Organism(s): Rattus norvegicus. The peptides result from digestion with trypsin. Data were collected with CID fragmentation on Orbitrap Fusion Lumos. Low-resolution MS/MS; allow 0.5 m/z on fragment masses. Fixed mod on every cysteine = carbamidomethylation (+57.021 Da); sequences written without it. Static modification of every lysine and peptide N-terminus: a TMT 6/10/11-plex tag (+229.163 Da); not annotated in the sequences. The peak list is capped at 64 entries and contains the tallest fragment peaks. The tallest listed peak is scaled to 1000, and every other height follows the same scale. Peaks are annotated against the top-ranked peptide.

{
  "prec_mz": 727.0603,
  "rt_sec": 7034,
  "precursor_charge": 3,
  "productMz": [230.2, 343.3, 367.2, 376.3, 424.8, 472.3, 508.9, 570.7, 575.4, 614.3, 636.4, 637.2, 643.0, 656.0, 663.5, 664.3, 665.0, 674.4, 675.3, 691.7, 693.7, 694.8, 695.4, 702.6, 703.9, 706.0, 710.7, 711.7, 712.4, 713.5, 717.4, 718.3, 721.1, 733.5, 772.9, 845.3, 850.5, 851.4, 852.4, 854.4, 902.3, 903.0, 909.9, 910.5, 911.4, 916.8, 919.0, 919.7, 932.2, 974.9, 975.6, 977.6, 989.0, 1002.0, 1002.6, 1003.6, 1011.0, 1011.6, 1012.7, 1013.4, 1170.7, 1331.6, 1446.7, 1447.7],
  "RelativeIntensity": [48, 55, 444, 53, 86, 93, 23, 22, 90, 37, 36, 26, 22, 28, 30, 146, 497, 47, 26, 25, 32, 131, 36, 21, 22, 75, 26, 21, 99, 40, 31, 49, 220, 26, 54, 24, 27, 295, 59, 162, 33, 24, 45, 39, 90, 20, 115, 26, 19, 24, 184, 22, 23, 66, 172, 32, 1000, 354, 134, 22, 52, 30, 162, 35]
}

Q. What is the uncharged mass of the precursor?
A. 2178.159 Da, the result of (m/z minus 1.00728) times 3.

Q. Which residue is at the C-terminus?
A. Lysine (K)

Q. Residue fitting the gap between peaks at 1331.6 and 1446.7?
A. The match is aspartate (D): gap 115.1, residue mass 115.0.

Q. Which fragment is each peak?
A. y1 at 376.3 | y2 at 733.5 | y2 2+ at 367.2 | y3 2+ at 424.8 | y4 at 977.6 | y6 2+ at 614.3 | y7 2+ at 665.0 | y9 2+ at 772.9 | y10 2+ at 854.4 | y11 2+ at 919.0 | b1 at 343.3 | b2 at 472.3 | b5 at 851.4 | b9 at 1331.6 | b10 at 1446.7 | y7-H2O 2+ at 656.0 | b4-H2O at 718.3 | precursor-H2O 3+ at 721.1 | b5 isotope at 852.4 | b10 isotope at 1447.7

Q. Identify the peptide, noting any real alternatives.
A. LEYTDTSYEDKK
Confidence: confident

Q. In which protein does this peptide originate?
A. Glutathione S-transferase Mu 2 (Gstm2, P08010), residues 21 to 32; number of other genes with the same peptide: 1.

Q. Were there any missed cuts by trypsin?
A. 1 skipped, after K11.